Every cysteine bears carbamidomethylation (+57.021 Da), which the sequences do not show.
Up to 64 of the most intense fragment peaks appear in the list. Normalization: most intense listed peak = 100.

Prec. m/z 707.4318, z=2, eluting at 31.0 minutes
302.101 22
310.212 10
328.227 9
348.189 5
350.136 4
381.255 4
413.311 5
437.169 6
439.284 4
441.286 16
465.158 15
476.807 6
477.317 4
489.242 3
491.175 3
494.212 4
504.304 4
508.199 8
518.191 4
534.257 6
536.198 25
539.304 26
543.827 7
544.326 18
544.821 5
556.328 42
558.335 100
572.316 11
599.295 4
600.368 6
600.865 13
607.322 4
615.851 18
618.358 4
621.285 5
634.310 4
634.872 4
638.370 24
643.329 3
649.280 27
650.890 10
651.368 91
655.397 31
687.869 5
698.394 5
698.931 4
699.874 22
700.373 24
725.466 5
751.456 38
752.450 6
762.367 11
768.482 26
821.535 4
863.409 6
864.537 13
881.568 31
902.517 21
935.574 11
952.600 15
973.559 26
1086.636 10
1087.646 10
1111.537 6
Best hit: ITIIAGARPNFIK [probable]
Precursor mass error: -0.9 ppm | Backbone bonds with an ion: 7 of 12 | Precursor neutral mass: 1412.849 Da
Fragment ions:
mz,ion
310.21,b(3)-H2O
328.23,b(3)
504.30,b(10)^2
543.83,y(10)^2
600.37,y(11)^2
618.36,y(5)
650.89,y(12)^2
698.93,p-NH3^2
902.52,y(8)
973.56,y(9)
1086.64,y(10)
1087.65,y(10) M+1

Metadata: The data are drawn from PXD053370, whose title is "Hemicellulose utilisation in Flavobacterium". Sample source (organism): Flavobacterium sp. F52. Sample conditions: strain: DSM2064 (UW101); material: whole cells; medium: minimal A medium with xyloglucan. Digestion enzyme: trypsin. MS instrument: Orbitrap Fusion.